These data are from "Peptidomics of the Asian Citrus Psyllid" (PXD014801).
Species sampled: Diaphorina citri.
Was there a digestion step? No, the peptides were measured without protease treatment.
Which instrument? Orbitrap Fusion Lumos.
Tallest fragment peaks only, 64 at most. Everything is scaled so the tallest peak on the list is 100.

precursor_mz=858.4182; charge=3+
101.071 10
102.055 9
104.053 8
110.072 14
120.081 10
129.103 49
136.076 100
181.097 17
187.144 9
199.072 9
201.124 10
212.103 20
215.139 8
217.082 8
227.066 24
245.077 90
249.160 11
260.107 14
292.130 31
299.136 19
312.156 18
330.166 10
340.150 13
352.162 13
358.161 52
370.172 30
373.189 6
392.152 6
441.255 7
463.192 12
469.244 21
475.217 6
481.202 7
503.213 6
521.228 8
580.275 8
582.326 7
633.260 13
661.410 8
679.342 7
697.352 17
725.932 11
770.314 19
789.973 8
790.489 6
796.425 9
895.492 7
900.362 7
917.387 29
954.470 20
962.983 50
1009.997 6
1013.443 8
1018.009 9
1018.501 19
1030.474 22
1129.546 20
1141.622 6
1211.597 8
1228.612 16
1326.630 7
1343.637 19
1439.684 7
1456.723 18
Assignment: EDIYQPNSAVLDVVIFHRDDNN
Est. probability: 99%
Chemical formula: C112H169N31O39; Calculated monoisotopic mass: 2572.2194 Da; Bond coverage: 12 of 21; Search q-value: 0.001; Species: Diaphorina citri
Matched peaks: 101.071 = imm. Q, 102.055 = a1, 110.072 = imm. H, 120.081 = imm. F, 136.076 = imm. Y, 212.103 = internal PN, 217.082 = a2, 227.066 = b2-H2O, 245.077 = b2, 292.130 = internal YQ, 299.136 = internal PNS, 330.166 = a3, 340.150 = b3-H2O, 358.161 = b3, 370.172 = internal PNSA, 469.244 = internal PNSAV, 503.213 = b4-H2O, 521.228 = b4, 582.326 = internal PNSAVL, 633.260 = y5, 770.314 = y6, 900.362 = y7-NH3, 917.387 = y7, 954.470 = y17-NH3²⁺, 962.983 = y17²⁺, 1013.443 = y8-NH3, 1018.009 = y18-H2O²⁺, 1018.501 = y18-NH3²⁺, 1030.474 = y8, 1129.546 = y9, 1228.612 = y10, 1343.637 = y11, 1439.684 = y12-NH3, 1456.723 = y12